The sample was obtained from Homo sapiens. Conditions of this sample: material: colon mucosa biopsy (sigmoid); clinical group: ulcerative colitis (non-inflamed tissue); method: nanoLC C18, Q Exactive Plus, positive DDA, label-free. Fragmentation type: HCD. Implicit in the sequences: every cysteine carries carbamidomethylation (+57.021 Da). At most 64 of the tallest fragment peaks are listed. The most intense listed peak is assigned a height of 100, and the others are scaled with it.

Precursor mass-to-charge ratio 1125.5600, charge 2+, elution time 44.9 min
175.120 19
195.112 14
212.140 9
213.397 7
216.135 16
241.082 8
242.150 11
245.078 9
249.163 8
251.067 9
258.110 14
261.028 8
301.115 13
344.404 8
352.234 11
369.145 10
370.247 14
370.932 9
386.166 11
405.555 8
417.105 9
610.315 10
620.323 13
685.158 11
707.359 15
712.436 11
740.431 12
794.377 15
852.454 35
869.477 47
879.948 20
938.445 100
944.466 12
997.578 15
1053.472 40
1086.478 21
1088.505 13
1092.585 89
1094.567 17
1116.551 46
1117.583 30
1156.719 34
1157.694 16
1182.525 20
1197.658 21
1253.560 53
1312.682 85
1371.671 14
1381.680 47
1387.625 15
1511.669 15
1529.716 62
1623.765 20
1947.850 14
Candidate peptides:
1. KLQEQLEKAEDGSSSKEGTSV [firm]
Molecular formula: C92H156N26O39 | Calculated mass: 2249.1023 Da | Mass error: +1.4 ppm | Intensity explained: 56% | Cleavages seen: 13 of 20 | Source protein: Ribosome-binding protein 1 (RRBP1, Q9P2E9) | Protein's organism: Homo sapiens | Precursor neutral mass: 2249.105 Da
Peak labels: 216.135 int SK | 242.150 int LQ | 245.078 int ED | 258.110 int QE | 352.234 b3-H2O | 370.247 b3 | 386.166 int QEQ | 610.315 b5-NH3 | 620.323 y6 | 707.359 y7 | 712.436 a6 | 740.431 b6 | 794.377 y8 | 852.454 b7-NH3 | 869.477 b7 | 879.948 b16++ | 938.445 y10 | 944.466 b17++ | 997.578 b8 | 1053.472 y11 | 1116.551 precursor-H2O++ | 1182.525 y12 | 1197.658 b10 | 1253.560 y13 | 1312.682 b11 | 1623.765 y16